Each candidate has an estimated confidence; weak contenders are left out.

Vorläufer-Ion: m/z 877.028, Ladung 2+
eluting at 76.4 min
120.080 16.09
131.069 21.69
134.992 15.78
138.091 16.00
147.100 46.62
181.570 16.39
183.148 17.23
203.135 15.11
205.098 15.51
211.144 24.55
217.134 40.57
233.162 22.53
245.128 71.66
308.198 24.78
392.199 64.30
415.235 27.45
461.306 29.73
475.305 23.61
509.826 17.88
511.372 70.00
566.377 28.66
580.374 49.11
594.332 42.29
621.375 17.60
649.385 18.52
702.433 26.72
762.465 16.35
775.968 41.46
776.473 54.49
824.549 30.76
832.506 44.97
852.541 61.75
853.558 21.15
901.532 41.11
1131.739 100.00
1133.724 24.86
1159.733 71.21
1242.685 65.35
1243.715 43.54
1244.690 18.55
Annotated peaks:
| m/z | ion |
|---|---|
| 120.080 | immonium F |
| 308.198 | PPI internal |
| 392.199 | PFF internal |
| 475.305 | b8++ |
| 511.372 | b4 |
| 580.374 | b10++ |
| 594.332 | y5 |
| 702.433 | b12++ |
| 775.968 | b13++ |
| 776.473 | b13++ M+1 |
| 824.549 | a7 |
| 832.506 | b14++ |
| 852.541 | b7 |
| 901.532 | y8 |
| 1131.739 | a10 |
| 1159.733 | b10 |
| 1242.685 | y11 |
Rank 1: RILKPPFPPIPFFLA, 0.99
Modifications: none; Formula: C91H137N19O16; Share of listed intensity explained: 58%; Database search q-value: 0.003

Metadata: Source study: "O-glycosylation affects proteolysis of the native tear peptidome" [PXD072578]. Sample organism: Homo sapiens. Conditions of this sample: material: tear fluid; extract: endogenous peptides (10 kDa filtrate). These are peptides measured without any protease digest. Instrument: Orbitrap Eclipse, HCD.